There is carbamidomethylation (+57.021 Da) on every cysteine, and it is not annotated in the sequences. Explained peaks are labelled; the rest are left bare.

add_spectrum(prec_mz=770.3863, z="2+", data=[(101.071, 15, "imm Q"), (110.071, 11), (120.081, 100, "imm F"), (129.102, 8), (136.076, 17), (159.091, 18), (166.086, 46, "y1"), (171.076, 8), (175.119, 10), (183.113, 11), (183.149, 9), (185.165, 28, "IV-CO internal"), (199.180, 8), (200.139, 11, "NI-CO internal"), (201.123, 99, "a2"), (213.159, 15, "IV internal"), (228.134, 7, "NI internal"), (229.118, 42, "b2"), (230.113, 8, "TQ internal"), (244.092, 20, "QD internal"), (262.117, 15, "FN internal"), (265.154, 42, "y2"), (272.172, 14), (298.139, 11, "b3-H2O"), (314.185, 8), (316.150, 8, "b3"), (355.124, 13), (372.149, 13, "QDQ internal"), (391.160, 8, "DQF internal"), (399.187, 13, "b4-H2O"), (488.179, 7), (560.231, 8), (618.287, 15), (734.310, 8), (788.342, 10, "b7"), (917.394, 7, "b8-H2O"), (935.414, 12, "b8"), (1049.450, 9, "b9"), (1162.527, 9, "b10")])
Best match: DLSTQDQFNIIVF
Estimated confidence: high
Could also be: nothing close
Mods: none; Mass error: -2.4 ppm; Backbone bonds with an ion: 8 of 12; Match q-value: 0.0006; Protein's organism: Rattus norvegicus; Precursor neutral mass: 1538.758 Da; Termini: one end was not made by the enzyme; Stretches of unproven order: D1-L2, T4-Q7

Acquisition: Organism of origin: Rattus norvegicus. Sample details: method: nanoLC-MS/MS, data-dependent acquisition, label-free. enzyme=trypsin.